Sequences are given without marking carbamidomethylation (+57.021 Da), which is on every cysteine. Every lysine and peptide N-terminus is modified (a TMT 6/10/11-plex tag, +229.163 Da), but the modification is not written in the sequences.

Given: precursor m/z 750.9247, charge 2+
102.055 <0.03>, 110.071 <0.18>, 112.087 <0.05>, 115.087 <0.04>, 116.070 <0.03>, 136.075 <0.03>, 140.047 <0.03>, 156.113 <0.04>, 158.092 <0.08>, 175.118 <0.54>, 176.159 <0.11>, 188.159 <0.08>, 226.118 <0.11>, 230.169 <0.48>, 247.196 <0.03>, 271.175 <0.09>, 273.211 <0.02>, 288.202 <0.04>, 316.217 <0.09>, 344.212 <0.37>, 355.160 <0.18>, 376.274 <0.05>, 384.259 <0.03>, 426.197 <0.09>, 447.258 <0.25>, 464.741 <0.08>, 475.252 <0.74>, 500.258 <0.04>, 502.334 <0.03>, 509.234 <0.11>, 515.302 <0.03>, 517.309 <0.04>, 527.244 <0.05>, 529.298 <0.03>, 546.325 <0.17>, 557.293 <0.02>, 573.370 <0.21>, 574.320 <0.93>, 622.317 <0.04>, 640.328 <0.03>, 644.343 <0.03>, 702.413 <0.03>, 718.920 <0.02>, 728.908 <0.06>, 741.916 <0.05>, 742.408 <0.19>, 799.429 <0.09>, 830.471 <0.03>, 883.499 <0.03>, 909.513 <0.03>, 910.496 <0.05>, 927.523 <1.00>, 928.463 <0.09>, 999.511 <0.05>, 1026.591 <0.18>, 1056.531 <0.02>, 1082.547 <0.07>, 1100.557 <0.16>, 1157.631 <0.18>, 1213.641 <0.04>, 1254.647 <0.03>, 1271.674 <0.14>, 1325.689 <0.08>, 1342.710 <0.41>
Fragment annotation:
ion	m/z
y8	927.523
b3	574.320
b2	475.252
y1	175.118
whole tag	230.169
b1	344.212
a2	447.258
y5	573.370
precursor-NH3^2	742.408
int(PQE)	355.160
y9	1026.591
y10	1157.631
a3	546.325
b8	1100.557
int(PQ)	226.118
y2-NH3	271.175
int(PQEA)	426.197
b5	799.429
a1	316.217
y1-NH3	158.092
b8-H2O	1082.547
b7	999.511
imm. R-NH3	112.087
precursor-H2O^2	741.916
int(PQEAT)	527.244
y8-NH3	910.496
b9	1213.641
y2	288.202
y7	830.471
y4	502.334
imm. E	102.055
y6	702.413
int(PQEATI)	640.328
y3-NH3	384.259
y8-H2O	909.513
b3-NH3	557.293
Candidates:
1. NMVPQEATILR (prob. 0.99)
Modified residues: only the fixed ones
Chemical formula: C62[13C]4H114N17[15N]O19S
Error: +1.0 ppm
Matched intensity: 78%
Cleavages seen: 10 of 10
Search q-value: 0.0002
Order taken from the database: none

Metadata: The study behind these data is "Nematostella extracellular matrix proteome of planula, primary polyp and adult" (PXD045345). Species sampled: Nematostella vectensis. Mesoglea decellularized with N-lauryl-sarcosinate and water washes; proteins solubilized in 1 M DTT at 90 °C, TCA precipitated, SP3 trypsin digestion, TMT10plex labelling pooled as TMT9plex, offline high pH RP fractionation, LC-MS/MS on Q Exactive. Conditions of this sample: material: decellularized mesoglea (extracellular matrix). Protein digestion was performed with trypsin. Run on Q Exactive.